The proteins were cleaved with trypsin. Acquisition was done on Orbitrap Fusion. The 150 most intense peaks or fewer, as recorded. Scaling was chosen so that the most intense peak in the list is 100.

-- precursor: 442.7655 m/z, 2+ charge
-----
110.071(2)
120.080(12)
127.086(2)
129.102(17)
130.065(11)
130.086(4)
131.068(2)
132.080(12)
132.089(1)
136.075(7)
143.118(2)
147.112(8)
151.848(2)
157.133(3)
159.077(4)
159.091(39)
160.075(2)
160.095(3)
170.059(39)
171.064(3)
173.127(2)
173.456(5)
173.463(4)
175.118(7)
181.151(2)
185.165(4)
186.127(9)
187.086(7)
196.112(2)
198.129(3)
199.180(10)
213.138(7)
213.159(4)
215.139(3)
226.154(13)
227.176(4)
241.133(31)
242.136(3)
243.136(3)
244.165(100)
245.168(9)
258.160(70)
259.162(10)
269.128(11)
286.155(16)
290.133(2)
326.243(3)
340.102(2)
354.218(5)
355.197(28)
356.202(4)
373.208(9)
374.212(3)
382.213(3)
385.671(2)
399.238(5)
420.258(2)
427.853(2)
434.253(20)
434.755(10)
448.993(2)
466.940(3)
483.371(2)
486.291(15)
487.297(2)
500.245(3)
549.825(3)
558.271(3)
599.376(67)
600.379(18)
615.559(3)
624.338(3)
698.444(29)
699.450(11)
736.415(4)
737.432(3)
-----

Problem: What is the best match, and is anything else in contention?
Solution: WVLIEPK
P(correct): 99%
Other possibilities: none found

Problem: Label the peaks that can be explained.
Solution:
mz,ion
147.11,y(1)
244.17,y(2)
373.21,y(3)
486.29,y(4)
599.38,y(5)
698.44,y(6)
286.16,b(2)
399.24,b(3)
129.10,y(1)-H2O
130.09,y(1)-NH3
226.15,y(2)-H2O
355.20,y(3)-H2O
258.16,a(2)
434.25,parent-NH3(2+)
185.17,internal-VL-CO
199.18,internal-LI-CO
213.16,internal-VL
215.14,internal-IE-CO
227.18,internal-LI
243.14,internal-IE
326.24,internal-VLI
159.09,immonium W
160.10,immonium W M+1
245.17,y(2) M+1
259.16,a(2) M+1
356.20,y(3)-H2O M+1
374.21,y(3) M+1
434.76,parent-NH3(2+) M+1
487.30,y(4) M+1
600.38,y(5) M+1
699.45,y(6) M+1

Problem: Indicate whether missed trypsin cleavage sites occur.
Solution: No missed cleavages.

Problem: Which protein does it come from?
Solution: KAP-like P-loop ATPase (ABID13_004805, A0ABV2G4C9, Enterocloster citroniae), residues 512 to 518.

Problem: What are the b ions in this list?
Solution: b2 and b3.